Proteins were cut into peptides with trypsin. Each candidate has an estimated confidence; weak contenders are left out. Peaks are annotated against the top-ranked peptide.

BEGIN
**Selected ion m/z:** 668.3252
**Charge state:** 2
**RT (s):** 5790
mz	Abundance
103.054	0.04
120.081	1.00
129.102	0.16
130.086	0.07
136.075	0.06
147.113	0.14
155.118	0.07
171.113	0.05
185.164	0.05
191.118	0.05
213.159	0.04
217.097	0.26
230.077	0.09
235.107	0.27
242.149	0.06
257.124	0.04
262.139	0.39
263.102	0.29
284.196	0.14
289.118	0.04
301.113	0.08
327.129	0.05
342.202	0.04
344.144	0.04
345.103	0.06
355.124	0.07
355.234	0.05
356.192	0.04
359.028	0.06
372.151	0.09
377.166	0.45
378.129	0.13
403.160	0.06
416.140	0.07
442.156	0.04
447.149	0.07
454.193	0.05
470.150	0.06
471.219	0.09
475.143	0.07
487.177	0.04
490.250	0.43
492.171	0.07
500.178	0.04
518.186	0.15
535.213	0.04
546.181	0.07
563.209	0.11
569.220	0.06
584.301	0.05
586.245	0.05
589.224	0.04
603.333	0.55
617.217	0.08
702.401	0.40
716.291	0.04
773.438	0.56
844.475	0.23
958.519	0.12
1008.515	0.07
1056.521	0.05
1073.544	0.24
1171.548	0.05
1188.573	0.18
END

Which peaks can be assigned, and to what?
- 147.113: y1
- 262.139: y2
- 377.166: y3
- 490.250: y4
- 603.333: y5
- 702.401: y6
- 773.438: y7
- 844.475: y8
- 958.519: y9
- 1073.544: y10
- 1188.573: y11
- 263.102: b2
- 378.129: b3
- 492.171: b4
- 563.209: b5
- 129.102: y1-H2O
- 130.086: y1-NH3
- 475.143: b4-NH3
- 546.181: b5-NH3
- 617.217: b6-NH3
- 716.291: b7-NH3
- 235.107: a2
- 535.213: a5
- 171.113: internal AV
- 185.164: internal VI-CO
- 213.159: internal VI
- 230.077: internal DN
- 242.149: internal AAV
- 257.124: internal NAA
- 284.196: internal AVI
- 301.113: internal DNA
- 342.202: internal IID
- 344.144: internal IDD
- 345.103: internal DDN
- 355.234: internal AAVI
- 356.192: internal NAAV
- 372.151: internal DNAA
- 416.140: internal DDNA
- 120.081: imm. F

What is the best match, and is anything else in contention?
FDDNAAVIIDDK
How sure: 99%

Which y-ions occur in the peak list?
y1, y2, y3, y4, y5, y6, y7, y8, y9, y10 and y11.

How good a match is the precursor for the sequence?
Calculated m/z 668.3250 implies an error of +0.3 ppm.